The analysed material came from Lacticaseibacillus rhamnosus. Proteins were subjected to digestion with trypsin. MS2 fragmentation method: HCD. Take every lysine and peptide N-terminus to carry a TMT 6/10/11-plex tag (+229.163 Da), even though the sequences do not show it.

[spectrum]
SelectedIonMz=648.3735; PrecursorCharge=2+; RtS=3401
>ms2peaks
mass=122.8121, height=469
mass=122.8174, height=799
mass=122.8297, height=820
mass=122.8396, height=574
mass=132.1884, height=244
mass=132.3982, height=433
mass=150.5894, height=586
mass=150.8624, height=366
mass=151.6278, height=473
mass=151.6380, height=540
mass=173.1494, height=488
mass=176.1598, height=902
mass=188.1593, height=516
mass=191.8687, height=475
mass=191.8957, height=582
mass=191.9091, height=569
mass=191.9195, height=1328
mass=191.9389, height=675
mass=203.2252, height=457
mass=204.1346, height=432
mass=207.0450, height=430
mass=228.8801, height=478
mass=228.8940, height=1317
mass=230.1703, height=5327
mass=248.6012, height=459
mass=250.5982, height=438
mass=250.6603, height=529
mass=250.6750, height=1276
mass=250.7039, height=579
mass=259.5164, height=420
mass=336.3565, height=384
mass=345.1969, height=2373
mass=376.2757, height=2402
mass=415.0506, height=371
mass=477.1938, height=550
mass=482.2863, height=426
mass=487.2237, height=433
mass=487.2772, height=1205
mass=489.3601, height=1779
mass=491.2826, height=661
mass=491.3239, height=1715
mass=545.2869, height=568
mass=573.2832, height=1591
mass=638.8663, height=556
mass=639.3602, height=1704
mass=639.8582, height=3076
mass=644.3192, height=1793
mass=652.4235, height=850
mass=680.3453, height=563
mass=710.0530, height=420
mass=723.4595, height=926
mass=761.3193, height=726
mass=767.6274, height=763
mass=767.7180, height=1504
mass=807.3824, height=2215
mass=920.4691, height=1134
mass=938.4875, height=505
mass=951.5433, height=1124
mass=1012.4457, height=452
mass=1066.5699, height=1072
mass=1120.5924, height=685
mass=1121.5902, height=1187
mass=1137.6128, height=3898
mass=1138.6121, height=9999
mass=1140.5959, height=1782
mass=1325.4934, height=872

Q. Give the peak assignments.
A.
y1 +K	376.2757
y2 +L	489.3601
y3 +Y	652.4235
y4 +A	723.4595
y6 +NN	951.5433
b1 +D	345.1969
b3 +NN	573.2832
b4 +A	644.3192
b5 +Y	807.3824
b6 +L	920.4691
a3	545.2869
prec-18^2+	639.3602
prec-17^2+	639.8582
cleaved tag	230.1703

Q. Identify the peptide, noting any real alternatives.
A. DNNAYLK
Certainty: 99%

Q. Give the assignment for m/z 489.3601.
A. The identity of the m/z 489.3601 peak is y2: the last 2 residues (LK), charge 1+.